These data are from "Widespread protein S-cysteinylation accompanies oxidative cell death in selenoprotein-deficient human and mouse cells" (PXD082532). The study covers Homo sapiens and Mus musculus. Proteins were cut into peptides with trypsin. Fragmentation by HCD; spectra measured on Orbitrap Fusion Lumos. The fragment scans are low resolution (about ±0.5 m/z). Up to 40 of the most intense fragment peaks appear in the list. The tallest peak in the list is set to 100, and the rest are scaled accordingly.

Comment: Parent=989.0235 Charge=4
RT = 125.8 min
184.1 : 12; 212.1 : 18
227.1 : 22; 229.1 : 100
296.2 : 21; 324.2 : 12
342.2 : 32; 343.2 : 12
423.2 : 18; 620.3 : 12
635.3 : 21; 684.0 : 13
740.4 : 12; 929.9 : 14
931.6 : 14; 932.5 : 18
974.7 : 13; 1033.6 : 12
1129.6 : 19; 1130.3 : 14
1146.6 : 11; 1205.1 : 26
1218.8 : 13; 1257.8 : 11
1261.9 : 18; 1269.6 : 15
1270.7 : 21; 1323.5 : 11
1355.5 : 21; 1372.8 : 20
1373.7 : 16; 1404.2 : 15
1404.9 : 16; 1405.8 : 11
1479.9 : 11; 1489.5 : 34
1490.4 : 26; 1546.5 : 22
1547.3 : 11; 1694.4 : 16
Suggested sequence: NNIPEPVVIGIVWSSVM[Oxidation]STVEWNKKEELVAEQAIK - 90%
Modifications: oxidation on M17; Formula: C178H286N44O55S; Calculated monoisotopic mass: 3952.0656 Da; Share of listed intensity explained: 37%; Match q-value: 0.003; Neutral mass: 3952.065 Da
Peak labels: 212.1 (b2-NH3+); 229.1 (b2+); 324.2 (b3-H2O+); 342.2 (b3+); 740.4 (y7-H2O+); 1033.6 (b10+); 1129.6 (y10+); 1146.6 (b11+); 1257.8 (y11+); 1261.9 (y22++); 1489.5 (y26++)